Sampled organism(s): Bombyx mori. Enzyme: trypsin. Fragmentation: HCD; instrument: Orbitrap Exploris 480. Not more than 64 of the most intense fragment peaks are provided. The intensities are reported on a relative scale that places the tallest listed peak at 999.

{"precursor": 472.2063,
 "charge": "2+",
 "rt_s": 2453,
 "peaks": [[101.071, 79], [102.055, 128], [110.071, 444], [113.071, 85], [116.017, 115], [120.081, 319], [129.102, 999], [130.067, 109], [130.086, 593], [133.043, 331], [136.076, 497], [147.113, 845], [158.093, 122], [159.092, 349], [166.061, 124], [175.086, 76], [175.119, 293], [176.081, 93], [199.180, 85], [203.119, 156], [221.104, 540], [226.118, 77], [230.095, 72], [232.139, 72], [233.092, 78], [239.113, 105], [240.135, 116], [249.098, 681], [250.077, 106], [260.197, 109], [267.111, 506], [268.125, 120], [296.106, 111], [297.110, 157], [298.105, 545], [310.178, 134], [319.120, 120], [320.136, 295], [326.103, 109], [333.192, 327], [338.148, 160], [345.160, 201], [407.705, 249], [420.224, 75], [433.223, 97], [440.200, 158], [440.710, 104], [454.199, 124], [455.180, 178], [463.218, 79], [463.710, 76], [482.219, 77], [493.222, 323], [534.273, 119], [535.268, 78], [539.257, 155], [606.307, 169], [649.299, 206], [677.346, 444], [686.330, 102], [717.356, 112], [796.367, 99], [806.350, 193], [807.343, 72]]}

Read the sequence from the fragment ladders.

Neutral precursor mass: 942.398 Da, from m/z 472.2063 at charge 2+.

y ladder as read from the C-terminus, with water plus a proton (19.018) as the base:
y1 147.113: +128.095 = K
y2 260.197: +113.084 = L/I
y3 420.224: +160.027 = C(+57.02)
y4 534.273: +114.049 = N
y5 649.299: +115.026 = D
y6 796.367: +147.068 = F
From the last y ion to the intact peptide (MH+): 147.04 = M(+15.99)

Assigned peptide M(+15.99)FDNC(+57.02)LK, theoretical mass 942.394 Da. Telling L from I takes more than these masses.

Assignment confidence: very strong
Peak identities:
120.08 F immonium
129.10 y1-H2O
130.09 y1-NH3
133.04 C(cam) immonium
147.11 y1
260.20 y2
420.22 y3
534.27 y4
649.30 y5
796.37 y6